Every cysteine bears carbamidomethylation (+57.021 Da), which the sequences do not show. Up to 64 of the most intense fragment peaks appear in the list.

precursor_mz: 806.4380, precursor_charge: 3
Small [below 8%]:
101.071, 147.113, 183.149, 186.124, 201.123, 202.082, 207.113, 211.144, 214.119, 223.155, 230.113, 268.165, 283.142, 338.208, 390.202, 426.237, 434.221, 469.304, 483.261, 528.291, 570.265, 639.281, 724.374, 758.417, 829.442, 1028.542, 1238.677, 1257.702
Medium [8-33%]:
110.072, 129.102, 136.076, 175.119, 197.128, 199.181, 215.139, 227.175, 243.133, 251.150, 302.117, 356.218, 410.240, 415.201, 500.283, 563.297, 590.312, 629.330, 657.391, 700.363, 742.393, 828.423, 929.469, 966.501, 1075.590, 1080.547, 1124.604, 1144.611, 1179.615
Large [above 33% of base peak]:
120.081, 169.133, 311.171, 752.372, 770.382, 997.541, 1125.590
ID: HLGFDSIPVNVIPVTQAQ[Deamidated]PVER (99%)
Elemental formula: C109H173N29O33
Error: +7.1 ppm
Explained intensity: 65%
Backbone bonds with an ion: 15 of 21
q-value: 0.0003
Protein: Small ribosomal subunit protein eS17 (rps-17, P27770)
Protein's organism: Neurospora crassa
Precursor neutral mass: 2416.292 Da
Order not fixed by the main ion series: H1-L2, G3-D5, S6-I7, P19-E21
Peaks accounted for: 101.071 imm(Q), 110.072 imm(H), 120.081 imm(F), 169.133 int(PV-CO), 175.119 y1, 183.149 int(IP-CO), 186.124 int(VN-CO), 197.128 int(PV), 201.123 int(SI), 211.144 int(IP), 214.119 int(VN), 223.155 a2, 230.113 int(TQ), 251.150 b2, 311.171 int(PVN), 410.240 int(PVNV), 426.237 int(PVTQ), 434.221 b8^2+, 483.261 y4-NH3, 500.283 y4, 563.297 y10^2+, 570.265 b5, 590.312 b11^2+, 629.330 y5, 700.363 y6, 742.393 a7, 752.372 b7-H2O, 770.382 b7, 828.423 y7, 929.469 y8, 966.501 b9, 1028.542 y9, 1080.547 b10, 1125.590 y10, 1179.615 b11, 1238.677 y11

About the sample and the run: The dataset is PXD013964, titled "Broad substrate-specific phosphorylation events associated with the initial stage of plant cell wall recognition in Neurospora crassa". The sample material stems from Neurospora crassa. Sample details: strain: FGSC 2489; genotype: wild type; medium: Vogel's salts, pre-grown on 2% sucrose; treatment: glucomannodextrins; dose: 2 mM; time: 2 minute. Digestion: trypsin. The measurements were made on Q Exactive.